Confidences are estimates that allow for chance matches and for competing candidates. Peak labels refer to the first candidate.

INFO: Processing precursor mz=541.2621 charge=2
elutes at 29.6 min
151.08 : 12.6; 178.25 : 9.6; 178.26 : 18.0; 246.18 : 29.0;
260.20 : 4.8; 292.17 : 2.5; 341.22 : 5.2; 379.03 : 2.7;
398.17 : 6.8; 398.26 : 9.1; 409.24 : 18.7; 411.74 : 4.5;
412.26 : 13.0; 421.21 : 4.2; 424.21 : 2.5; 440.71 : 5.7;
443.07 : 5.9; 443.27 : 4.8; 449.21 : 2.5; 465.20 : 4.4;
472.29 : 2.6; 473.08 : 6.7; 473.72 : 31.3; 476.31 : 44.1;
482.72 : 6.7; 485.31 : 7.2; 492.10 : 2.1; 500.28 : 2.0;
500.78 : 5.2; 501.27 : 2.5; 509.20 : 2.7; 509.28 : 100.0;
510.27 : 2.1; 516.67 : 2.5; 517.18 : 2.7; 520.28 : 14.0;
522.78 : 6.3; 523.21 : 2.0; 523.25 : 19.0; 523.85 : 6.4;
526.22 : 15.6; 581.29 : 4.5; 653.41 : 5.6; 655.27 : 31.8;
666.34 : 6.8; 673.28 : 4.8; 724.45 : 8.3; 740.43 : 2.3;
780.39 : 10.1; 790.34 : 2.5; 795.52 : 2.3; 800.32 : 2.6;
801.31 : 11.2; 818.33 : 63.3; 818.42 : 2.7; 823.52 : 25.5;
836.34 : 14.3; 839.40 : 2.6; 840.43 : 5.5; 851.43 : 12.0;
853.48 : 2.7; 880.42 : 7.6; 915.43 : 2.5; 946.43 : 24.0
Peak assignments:
ion	m/z
y2	246.18
y3	409.24
y5	666.34
y6	780.39
y7	851.43
b6	673.28
b7	836.34
b8(2+)	482.72
y4-18	520.28
b4-18	398.17
b5-18	526.22
b6-18	655.27
b7-18	818.33
b8-18	946.43
b8-18(2+)	473.72
YK internal	292.17
EYK internal	421.21
Putative peptide: ETANQEYKV (99%)
Modifications: none
Formula: C46H72N12O18
Intensity explained: 42%
Bonds covered: 6 of 8
Protein: Palladin (PALLD, Q8WX93)
Species: Homo sapiens
Observed mass: 1080.510 Da
Stretches of unproven order: E1-T2, Q5-E6

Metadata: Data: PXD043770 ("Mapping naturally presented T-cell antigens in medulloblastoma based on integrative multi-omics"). The sample analysed here came from Homo sapiens. Experimental condition: material: brain tumor tissue; clinical group: medulloblastoma; extract: HLA class I immunoprecipitation (W6/32). No enzymatic digestion preceded the measurement of these peptides. Data were collected with CID fragmentation on Orbitrap Fusion Lumos.